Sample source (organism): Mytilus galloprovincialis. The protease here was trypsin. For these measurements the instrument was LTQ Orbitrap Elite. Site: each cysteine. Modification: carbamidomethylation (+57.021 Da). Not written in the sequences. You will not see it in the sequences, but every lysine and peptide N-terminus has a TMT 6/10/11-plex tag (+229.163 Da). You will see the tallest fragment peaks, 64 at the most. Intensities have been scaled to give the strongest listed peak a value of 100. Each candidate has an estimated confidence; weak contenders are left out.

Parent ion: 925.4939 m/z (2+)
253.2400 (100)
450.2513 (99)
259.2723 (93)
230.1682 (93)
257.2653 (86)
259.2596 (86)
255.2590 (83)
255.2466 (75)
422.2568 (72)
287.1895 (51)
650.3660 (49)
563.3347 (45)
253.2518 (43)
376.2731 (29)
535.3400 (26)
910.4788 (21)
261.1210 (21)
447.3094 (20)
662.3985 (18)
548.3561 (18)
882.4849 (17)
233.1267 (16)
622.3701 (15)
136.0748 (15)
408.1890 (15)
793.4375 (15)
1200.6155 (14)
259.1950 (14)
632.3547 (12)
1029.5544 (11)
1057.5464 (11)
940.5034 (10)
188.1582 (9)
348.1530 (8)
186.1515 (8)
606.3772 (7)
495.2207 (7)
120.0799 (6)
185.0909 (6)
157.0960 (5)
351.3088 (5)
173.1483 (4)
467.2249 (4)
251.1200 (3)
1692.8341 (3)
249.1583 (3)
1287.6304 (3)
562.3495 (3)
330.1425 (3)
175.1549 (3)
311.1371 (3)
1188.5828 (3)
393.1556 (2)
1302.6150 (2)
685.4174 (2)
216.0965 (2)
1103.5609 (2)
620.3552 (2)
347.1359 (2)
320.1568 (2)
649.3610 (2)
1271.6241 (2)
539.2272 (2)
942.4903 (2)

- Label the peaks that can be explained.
  120.0799 -> imm. F; 136.0748 -> imm. Y; 230.1682 -> intact tag; 259.1950 -> a1; 287.1895 -> b1; 330.1425 -> internal SPY-H2O; 347.1359 -> internal MNT; 348.1530 -> internal SPY; 376.2731 -> y1; 393.1556 -> internal FMN; 408.1890 -> internal PYF; 422.2568 -> a2; 447.3094 -> y2; 450.2513 -> b2; 495.2207 -> internal SPYF; 535.3400 -> a3; 539.2272 -> internal PYFM; 548.3561 -> y3; 563.3347 -> b3; 622.3701 -> a4; 632.3547 -> b4-H2O; 650.3660 -> b4; 662.3985 -> y4; 793.4375 -> y5; 882.4849 -> a6; 910.4788 -> b6; 940.5034 -> y6; 1029.5544 -> a7; 1057.5464 -> b7; 1103.5609 -> y7; 1188.5828 -> b8; 1200.6155 -> y8

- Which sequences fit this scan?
  GYISPYFMNTAK - very high

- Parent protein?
  Chaperonin GroEL (MGAL_10B065034, A0A8B6GSX9), residues 220 to 231.

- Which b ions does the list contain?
  b1, b2, b3, b4, b6, b7 and b8.

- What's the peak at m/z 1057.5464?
  Peak at m/z 1057.5464, assigned b7: the first 7 residues (GYISPYF), charge 1+.

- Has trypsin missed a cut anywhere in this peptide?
  The peptide contains none.